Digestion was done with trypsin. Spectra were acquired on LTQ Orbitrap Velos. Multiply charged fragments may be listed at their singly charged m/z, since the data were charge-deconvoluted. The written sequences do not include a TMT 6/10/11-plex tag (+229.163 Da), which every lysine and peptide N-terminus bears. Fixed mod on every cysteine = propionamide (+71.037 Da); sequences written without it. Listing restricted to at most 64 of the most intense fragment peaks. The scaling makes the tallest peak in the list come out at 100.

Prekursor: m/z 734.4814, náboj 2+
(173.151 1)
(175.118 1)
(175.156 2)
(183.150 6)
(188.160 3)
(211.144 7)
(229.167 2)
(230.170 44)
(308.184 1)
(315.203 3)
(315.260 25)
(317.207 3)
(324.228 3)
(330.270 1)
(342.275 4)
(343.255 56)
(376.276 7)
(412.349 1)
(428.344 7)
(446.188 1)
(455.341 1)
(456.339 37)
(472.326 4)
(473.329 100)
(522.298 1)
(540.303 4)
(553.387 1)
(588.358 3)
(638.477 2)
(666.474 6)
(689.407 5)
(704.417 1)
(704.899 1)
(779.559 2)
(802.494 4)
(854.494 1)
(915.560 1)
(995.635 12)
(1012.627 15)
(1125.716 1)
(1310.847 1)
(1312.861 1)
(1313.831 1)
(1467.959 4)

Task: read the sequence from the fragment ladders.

Since the precursor at m/z 734.4814 has charge 2+, its neutral mass is 1466.948 Da.

We read the y series from the C-terminus, starting from water plus a proton (19.018):
y1 376.276: +357.258 = K(+229.16)
y2 473.329: +97.053 = P
y3 588.358: +115.029 = D
y4 689.407: +101.049 = T
y5 802.494: +113.087 = L/I
y6 915.560: +113.066 = L/I
y7 1012.627: +97.067 = P
y8 1125.716: +113.089 = L/I
Last y -> MH+ (whole peptide): 342.24 = L/I with the terminal +229.16

With a proton (1.007) as the starting point, the b ladder from the N-terminus reads:
b1 343.255: +342.248 = L/I with the terminal +229.16
b2 456.339: +113.084 = L/I
b3 553.387: +97.048 = P
b4 666.474: +113.087 = L/I
b5 779.559: +113.085 = L/I
b7 995.635: +216.076 = possibly D + T, or E + S (order not shown)
Remainder from the last b ion to MH+ minus water: 454.31 = possibly K(+229.16) + P (order not shown)

The peptide comes out as IIPLLTDPK, calculated mass 1466.948 Da. The steps do not tell L from I, so the letters chosen there are not shown by the ladders.

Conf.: 99%
Peak labels: y1 at 376.276; y2 at 473.329; y3 at 588.358; y4 at 689.407; y5 at 802.494; y6 at 915.560; y7 at 1012.627; y8 at 1125.716; b1 at 343.255; b2 at 456.339; b3 at 553.387; b4 at 666.474; b5 at 779.559; b7 at 995.635; a1 at 315.260; a2 at 428.344; a4 at 638.477; p at 1467.959; IP-CO internal at 183.150; IP internal at 211.144; IPL internal at 324.228; PLLTD internal at 540.303; cleaved tag at 230.170